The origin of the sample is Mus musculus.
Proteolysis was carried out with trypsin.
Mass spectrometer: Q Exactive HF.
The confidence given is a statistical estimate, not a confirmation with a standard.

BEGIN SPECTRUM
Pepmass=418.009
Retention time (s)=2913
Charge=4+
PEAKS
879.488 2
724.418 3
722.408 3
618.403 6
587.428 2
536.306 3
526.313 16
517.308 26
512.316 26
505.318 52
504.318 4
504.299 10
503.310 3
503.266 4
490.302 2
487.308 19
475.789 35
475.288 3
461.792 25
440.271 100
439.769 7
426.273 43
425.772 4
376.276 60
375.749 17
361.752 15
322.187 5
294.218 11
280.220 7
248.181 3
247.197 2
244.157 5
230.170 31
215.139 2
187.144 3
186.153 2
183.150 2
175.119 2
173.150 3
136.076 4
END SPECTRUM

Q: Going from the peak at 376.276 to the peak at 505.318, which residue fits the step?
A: Gap 129.042: glutamate (E), residue mass 129.043.

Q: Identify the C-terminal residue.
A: Residue: lysine (K).

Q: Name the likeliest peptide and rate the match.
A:
1) [TMT6plex]-K[TMT6plex]YEATLEK[TMT6plex], secure, 99%

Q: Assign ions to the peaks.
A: 136.076 imm. Y, 187.144 internal-TL-CO, 215.139 internal-TL, 230.170 whole tag, 244.157 y2-H2O^2+, 294.218 b1^2+, 375.749 b2^2+, 376.276 y1, 440.271 b3^2+, 475.789 b4^2+, 487.308 y2-H2O, 505.318 y2, 517.308 b5-H2O^2+, 526.313 b5^2+, 587.428 b1, 618.403 y3